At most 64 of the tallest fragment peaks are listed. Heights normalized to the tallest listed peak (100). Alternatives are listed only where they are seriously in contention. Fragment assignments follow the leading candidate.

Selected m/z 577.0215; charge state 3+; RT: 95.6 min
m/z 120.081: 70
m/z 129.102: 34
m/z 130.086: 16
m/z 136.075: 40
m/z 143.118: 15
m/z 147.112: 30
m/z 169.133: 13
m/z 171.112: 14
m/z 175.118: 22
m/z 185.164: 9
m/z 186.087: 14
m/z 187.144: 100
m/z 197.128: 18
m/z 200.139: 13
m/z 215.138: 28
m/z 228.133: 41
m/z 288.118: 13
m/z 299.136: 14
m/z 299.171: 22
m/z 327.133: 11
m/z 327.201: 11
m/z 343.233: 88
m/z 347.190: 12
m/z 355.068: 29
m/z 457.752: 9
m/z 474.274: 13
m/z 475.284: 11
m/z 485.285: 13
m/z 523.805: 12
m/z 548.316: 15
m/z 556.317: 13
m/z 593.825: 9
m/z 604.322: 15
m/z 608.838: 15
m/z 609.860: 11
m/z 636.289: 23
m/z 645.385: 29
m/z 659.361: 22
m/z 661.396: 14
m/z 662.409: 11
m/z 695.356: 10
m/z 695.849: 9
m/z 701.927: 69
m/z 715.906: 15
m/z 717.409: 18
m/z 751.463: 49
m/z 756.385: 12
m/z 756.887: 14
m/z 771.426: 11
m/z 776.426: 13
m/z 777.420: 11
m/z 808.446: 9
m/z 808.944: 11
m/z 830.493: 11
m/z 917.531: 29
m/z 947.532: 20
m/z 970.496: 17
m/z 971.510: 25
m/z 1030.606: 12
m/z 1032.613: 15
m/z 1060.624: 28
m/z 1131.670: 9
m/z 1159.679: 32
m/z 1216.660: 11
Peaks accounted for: y1 +K 147.112 | y3 +PV 343.233 | y10 2+ 609.860 | y11 2+ +A 645.385 | y12 2+ +L 701.927 | y13 2+ +V 751.463 | b3 +GGI 228.133 | b4 +V 327.201 | y1-H2O 129.102 | y1-NH3 130.086 | a3 200.139
Potential peptides:
1. GGIVLAIRNELHIPVK, probability 90%
Modified residues: none; Precursor mass error: +1.0 ppm; Intensity explained: 29%; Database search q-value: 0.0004; Protein's organism: Bacillus atrophaeus; Stretches of unproven order: G1-I3, I7-I13, P14-V15
Probable co-eluting peptide: LGQLTGELSLIEKAEK [z=3] - b2 171.112 | b3 299.171 | y3 347.190 | y4 475.284 | y6 717.409 | y7 830.493 | y8 917.531 | y9 1030.606

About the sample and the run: The sample comes from Bacillus atrophaeus ATCC 9372. Recorded for this sample: strain: ATCC 9372; material: spores; extract: SDS-PAGE single band, trypsin digest. The enzyme used for digestion was trypsin. Recorded on Q Exactive HF.